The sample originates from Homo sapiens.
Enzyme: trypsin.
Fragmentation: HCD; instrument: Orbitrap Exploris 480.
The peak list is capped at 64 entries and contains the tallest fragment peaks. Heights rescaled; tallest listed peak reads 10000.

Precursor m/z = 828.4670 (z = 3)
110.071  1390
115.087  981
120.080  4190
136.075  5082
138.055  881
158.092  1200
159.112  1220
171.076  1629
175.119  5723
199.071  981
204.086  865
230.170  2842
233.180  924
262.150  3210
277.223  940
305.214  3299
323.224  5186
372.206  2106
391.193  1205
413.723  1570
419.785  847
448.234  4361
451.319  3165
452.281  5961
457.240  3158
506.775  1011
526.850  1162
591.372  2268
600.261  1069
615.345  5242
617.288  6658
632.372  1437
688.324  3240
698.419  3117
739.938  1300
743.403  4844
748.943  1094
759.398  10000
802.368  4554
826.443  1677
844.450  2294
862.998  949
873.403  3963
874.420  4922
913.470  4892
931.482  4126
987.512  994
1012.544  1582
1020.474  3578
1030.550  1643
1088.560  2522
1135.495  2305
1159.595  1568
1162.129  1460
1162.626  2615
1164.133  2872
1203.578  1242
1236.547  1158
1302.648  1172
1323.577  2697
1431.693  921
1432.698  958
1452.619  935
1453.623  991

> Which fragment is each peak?
175.12 y1
759.40 y7
874.42 y8
987.51 y9
1088.56 y10
1203.58 y11
1302.65 y12
1431.69 y13
419.79 b2++
526.85 b4++
591.37 b5++
698.42 b7++
748.94 b8++
863.00 b10++
158.09 y1-NH3
739.94 b8-H2O++
305.21 tag ion
1432.70 y13 isotope

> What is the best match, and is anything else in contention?
[TMTpro]-K[TMTpro]TTLQ[Deamidated]VDTLN[Deamidated]AELAAER
Reliability: confident, 99%

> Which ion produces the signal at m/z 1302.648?
m/z 1302.648, ion y12, the last 12 residues (VDTLNAELAAER), charge 1+.

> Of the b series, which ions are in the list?
b2, b4, b5, b7, b8 and b10.

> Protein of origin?
Myosin-10 (MYH10, P35580), residues 1761 to 1777.